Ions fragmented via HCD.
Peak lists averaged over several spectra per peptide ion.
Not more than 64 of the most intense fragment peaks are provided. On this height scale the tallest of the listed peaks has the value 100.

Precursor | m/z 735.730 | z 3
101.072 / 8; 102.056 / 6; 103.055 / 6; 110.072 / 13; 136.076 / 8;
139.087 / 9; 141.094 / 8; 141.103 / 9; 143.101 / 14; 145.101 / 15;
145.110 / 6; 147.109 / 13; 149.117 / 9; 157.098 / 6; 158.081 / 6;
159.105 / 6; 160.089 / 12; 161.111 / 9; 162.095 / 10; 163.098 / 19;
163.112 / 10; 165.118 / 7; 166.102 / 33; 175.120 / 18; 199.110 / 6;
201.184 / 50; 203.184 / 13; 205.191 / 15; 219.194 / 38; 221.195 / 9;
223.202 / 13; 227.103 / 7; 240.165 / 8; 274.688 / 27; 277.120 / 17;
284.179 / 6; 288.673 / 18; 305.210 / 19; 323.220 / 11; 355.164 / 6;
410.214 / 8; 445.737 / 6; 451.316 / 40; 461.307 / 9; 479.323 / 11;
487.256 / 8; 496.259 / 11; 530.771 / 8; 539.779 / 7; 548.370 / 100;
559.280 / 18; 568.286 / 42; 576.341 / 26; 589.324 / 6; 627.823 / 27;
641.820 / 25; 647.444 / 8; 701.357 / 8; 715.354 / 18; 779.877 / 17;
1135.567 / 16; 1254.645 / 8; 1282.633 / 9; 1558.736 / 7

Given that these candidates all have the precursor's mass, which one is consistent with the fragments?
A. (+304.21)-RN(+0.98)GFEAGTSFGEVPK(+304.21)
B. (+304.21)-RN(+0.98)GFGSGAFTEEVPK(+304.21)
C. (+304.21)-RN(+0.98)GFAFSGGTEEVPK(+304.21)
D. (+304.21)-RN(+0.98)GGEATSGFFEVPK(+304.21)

Option D: (+304.21)-RN(+0.98)GGEATSGFFEVPK(+304.21).

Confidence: high, 99%
Matched peaks: E immonium 102.056; y2++ 274.688; internal FE 277.120; b2++ 288.673; intact tag 305.210; b5++ 410.214; b6++ 445.737; y1 451.316; b1 461.307; b7-H2O++ 487.256; b7++ 496.259; b8-H2O++ 530.771; b8++ 539.779; y2 548.370; b9-H2O++ 559.280; b9++ 568.286; b2 576.341; b10++ 641.820; y3 647.444; b11++ 715.354; b12++ 779.877; b9 1135.567; a10 1254.645; b10 1282.633; b12 1558.736